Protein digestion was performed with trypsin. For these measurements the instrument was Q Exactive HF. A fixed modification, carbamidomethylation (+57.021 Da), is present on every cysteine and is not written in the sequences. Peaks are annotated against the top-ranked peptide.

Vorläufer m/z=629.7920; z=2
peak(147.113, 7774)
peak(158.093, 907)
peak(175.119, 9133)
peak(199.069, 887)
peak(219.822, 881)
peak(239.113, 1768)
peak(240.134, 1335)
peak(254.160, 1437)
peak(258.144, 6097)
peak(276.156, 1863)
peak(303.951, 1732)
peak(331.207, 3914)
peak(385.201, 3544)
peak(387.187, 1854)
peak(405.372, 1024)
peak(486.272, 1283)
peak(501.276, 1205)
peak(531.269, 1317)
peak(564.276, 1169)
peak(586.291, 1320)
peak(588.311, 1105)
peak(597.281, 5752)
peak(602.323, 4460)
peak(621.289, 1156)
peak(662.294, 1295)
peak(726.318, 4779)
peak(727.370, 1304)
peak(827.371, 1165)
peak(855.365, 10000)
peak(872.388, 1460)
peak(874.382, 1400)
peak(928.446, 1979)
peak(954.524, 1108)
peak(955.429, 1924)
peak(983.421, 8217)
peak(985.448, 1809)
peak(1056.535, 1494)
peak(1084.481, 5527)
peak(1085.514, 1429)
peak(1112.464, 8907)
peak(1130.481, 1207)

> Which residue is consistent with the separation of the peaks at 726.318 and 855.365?
The match is glutamate (E): gap 129.047, residue mass 129.043.

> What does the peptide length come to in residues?
Peptide length = 10 residues.

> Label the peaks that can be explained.
- y1, 147.113
- y2, 276.156
- y5, 662.294
- y7, 874.382
- y9^2, 564.276
- b3, 385.201
- b5, 597.281
- b6, 726.318
- b7, 855.365
- b8, 983.421
- b9, 1112.464
- y2-18, 258.144
- y3-17, 387.187
- a7, 827.371
- a8, 955.429
- PR internal, 254.160

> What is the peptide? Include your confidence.
MPRPDEEQEK - 0.99

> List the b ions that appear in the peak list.
b3, b5, b6, b7, b8 and b9.

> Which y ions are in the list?
y1, y2, y5, y7 and y9.

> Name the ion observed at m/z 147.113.
The ion y1 gives the peak at m/z 147.113; it corresponds to the last residue (K), charge 1+.